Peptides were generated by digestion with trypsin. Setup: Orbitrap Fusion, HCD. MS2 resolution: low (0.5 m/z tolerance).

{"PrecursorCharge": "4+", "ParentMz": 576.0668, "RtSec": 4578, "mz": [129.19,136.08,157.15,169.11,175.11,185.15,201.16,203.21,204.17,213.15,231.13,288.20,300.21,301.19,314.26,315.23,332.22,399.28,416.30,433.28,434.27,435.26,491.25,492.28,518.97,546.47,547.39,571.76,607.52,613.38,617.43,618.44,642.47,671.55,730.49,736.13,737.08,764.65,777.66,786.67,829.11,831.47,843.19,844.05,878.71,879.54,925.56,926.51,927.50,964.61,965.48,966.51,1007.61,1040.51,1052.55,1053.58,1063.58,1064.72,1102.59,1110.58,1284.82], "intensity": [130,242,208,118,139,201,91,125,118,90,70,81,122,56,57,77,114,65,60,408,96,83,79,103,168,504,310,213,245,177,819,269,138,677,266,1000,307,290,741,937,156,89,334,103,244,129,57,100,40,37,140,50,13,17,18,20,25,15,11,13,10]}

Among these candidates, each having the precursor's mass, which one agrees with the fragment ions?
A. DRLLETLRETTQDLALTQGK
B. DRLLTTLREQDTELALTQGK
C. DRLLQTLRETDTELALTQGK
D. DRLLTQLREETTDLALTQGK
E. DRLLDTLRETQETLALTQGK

Choice E, DRLLDTLRETQETLALTQGK.

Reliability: 0.99
Ion assignments: 129.19 y1-H2O | 204.17 y2 | 314.26 y3-H2O | 315.23 y3-NH3 | 332.22 y3 | 433.28 y4 | 434.27 y4 isotope | 491.25 b12^3+ | 492.28 b8^2+ or y13^3+ | 546.47 y5 | 571.76 p-H2O^4+ | 607.52 b10^2+ | 613.38 b5 | 617.43 y6 | 618.44 y6 isotope | 671.55 b11^2+ | 730.49 y7 | 736.13 b12^2+ | 777.66 b13-H2O^2+ | 786.67 b13^2+ | 831.47 y8 | 843.19 b14^2+ | 878.71 b15^2+